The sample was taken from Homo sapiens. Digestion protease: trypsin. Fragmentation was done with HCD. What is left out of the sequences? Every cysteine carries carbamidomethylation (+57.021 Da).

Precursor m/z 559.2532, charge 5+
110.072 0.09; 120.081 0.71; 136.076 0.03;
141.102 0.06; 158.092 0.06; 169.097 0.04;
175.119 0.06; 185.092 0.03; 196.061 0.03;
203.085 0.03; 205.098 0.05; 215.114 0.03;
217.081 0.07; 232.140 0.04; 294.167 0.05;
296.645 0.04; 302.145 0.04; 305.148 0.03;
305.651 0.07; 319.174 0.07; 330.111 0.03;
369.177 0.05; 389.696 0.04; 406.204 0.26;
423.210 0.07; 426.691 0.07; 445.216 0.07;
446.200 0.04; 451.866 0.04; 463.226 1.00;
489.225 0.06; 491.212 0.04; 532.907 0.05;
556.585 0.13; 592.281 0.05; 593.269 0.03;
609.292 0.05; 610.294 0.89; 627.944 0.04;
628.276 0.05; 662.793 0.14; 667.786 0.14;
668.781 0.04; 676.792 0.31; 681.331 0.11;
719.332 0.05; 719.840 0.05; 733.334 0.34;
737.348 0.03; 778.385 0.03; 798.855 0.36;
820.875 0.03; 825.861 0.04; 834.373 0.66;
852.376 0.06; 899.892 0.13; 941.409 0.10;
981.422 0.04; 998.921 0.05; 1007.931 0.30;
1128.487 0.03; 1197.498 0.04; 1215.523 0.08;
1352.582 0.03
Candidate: RHEWQDEFSHIMAMTDPAFGSSGR (99%)
PTMs: none; Formula: C120H174N36O38S2; Theoretical neutral mass: 2791.2231 Da; Error: +2.3 ppm; Share of listed intensity explained: 93%; Bonds covered: 21 of 23; Taxon: Homo sapiens; Measured neutral mass: 2791.230 Da; Order not shown by the fragments: R1-H2, T15-D16
Assignments: imm H at 110.072 | imm F at 120.081 | int. PA-CO at 141.102 | y1-NH3+ at 158.092 | int. PA at 169.097 | y1+ at 175.119 | int. MA at 203.085 | int. FG at 205.098 | y2-NH3+ at 215.114 | int. TD at 217.081 | y2+ at 232.140 | b2+ at 294.167 | y6-H2O++ at 296.645 | y3-NH3+ at 302.145 | b4++ at 305.148 | y6++ at 305.651 | y3+ at 319.174 | b5++ at 369.177 | y8++ at 389.696 | y4+ at 406.204 | b3+ at 423.210 | b6++ at 426.691 | y5-H2O+ at 445.216 | y5-NH3+ at 446.200 | y5+ at 463.226 | b11+++ at 489.225 | b7++ at 491.212 | b12+++ at 532.907 | b13+++ at 556.585 | y6-H2O+ at 592.281 | y6-NH3+ at 593.269 | b4+ at 609.292 | y6+ at 610.294 | b10-H2O++ at 667.786 | b10++ at 676.792 | y7+ at 681.331 | b5-H2O+ at 719.332 | b11++ at 733.334 | b5+ at 737.348 | y8+ at 778.385 | b12++ at 798.855 | b13-NH3++ at 825.861 | b13++ at 834.373 | b6+ at 852.376 | b14++ at 899.892 | b15-H2O++ at 941.409 | b7+ at 981.422 | b16-H2O++ at 998.921 | b16++ at 1007.931 | b8+ at 1128.487 | b9-H2O+ at 1197.498 | b9+ at 1215.523 | b10+ at 1352.582